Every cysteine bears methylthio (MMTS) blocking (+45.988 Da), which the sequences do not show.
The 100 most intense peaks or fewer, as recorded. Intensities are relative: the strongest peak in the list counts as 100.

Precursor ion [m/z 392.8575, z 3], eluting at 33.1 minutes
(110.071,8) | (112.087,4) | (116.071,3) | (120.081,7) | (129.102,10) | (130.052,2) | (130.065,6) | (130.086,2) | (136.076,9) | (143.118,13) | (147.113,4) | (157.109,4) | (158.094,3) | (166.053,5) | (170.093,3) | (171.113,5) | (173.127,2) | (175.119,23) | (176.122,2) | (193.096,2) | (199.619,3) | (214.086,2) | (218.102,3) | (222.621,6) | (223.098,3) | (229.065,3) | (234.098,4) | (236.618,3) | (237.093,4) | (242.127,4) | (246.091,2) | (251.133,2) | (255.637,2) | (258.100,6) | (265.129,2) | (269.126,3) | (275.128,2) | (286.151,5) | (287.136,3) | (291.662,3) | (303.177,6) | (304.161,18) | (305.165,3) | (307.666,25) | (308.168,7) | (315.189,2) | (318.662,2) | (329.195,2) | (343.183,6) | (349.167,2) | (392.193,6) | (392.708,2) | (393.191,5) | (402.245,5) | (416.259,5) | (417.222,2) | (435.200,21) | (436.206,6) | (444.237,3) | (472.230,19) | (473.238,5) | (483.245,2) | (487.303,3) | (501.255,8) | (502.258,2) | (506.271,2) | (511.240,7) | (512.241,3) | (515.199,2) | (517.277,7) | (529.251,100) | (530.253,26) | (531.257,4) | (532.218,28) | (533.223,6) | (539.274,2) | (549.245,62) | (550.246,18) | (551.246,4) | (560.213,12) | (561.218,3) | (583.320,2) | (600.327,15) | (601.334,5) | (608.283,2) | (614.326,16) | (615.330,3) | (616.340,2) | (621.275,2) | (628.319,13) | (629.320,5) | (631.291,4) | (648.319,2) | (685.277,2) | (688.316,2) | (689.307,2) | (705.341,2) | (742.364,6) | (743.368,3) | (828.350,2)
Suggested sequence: RWEGVNMER
ID confidence: confident, 99%
PTMs: none; Precursor mass error: +0.1 ppm; Cleavages seen: 7 of 8; Taxon: Rattus norvegicus; Precursor neutral mass: 1175.551 Da
Labelled peaks:
112.087  imm R-17
157.109  y1-18
158.094  y1-17
175.119  y1
176.122  y1 isotope
218.102  y3^2
236.618  b3^2
246.091  int. NM
265.129  b4^2
275.128  y4^2
286.151  y2-18
287.136  y2-17
304.161  y2
305.165  y2 isotope
315.189  a2
343.183  b2
435.200  y3
436.206  y3 isotope
444.237  a3
472.230  b3
501.255  a4
502.258  a4 isotope
511.240  b4-18
512.241  b4-18 isotope
529.251  b4
530.253  b4 isotope
531.257  b4 2nd isotope
532.218  y4-17
533.223  y4-17 isotope
549.245  y4
550.246  y4 isotope
551.246  y4 2nd isotope
600.327  a5
601.334  a5 isotope
628.319  b5
629.320  b5 isotope
631.291  y5-17
648.319  y5
705.341  y6
742.364  b6
743.368  b6 isotope

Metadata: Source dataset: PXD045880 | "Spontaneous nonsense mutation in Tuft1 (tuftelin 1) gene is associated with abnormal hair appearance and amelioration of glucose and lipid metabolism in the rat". Sample: Rattus norvegicus. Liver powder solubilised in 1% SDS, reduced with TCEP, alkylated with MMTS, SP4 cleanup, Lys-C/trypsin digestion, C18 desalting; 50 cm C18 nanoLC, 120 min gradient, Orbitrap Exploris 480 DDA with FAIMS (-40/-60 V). Recorded for this sample: strain: BXH6 recombinant inbred; material: liver; genotype: Tuft1 nonsense mutant. Peptides were generated by digestion with trypsin. Acquired on Orbitrap Exploris 480 with HCD.